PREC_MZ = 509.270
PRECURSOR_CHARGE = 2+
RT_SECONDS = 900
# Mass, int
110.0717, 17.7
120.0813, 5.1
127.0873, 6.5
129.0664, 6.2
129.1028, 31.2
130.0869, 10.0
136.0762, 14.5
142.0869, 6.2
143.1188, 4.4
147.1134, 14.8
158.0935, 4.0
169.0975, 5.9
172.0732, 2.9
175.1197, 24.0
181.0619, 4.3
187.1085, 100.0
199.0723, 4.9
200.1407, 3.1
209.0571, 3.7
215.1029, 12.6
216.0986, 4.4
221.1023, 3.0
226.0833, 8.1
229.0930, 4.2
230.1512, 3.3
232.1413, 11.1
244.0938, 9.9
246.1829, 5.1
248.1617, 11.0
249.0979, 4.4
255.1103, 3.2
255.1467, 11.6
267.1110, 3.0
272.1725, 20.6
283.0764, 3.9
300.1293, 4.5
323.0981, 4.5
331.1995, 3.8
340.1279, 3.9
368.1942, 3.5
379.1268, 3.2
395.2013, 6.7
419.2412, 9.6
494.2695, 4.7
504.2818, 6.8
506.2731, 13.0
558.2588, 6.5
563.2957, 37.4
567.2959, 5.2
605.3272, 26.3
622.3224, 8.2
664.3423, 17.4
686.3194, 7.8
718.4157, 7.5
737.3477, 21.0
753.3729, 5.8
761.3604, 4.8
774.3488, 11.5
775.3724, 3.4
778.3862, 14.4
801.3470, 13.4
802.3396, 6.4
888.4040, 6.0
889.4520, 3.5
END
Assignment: AGGNITTVER
Confidence: 90%
Backbone bonds with an ion: 5 of 9
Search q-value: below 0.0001
Precursor neutral mass: 1016.525 Da
Peak identities: y1 175.1197; y4 504.2818; y5 605.3272; y6 718.4157; b2 129.0664; b4 300.1293; b5-H2O 395.2013; a3 158.0935

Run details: Enzymatic digestion was performed using trypsin. Ions fragmented via HCD.